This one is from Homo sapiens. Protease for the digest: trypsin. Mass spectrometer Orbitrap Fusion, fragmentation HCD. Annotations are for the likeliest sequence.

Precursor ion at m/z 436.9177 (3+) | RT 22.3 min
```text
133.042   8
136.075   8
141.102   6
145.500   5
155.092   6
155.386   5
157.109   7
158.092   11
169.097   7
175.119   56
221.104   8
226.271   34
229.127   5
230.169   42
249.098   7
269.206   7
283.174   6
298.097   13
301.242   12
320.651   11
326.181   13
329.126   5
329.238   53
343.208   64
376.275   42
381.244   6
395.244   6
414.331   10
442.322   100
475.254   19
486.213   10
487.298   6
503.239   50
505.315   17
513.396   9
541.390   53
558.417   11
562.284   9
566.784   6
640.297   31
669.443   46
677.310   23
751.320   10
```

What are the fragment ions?
133.042 -> imm. C(cam), 141.102 -> PA-CO internal, 157.109 -> y_1-H2O, 158.092 -> y_1-NH3, 169.097 -> PA internal, 175.119 -> y_1, 229.127 -> y_2-NH3, 230.169 -> tag ion, 298.097 -> HC(+57.02) internal, 301.242 -> a_1, 320.651 -> y_5^2, 326.181 -> y_3-NH3, 329.126 -> C(+57.02)PA internal, 329.238 -> b_1, 343.208 -> y_3, 395.244 -> b_5-NH3^2, 414.331 -> a_2, 442.322 -> b_2, 475.254 -> b_6-NH3^2, 486.213 -> y_4-NH3, 503.239 -> y_4, 513.396 -> a_3, 541.390 -> b_3, 640.297 -> y_5, 669.443 -> b_4

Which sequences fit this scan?
1) (+229.16)-VLVQHC(+57.02)PAR | 99%

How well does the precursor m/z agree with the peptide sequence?
Calculated m/z 436.9184 implies an error of -1.7 ppm.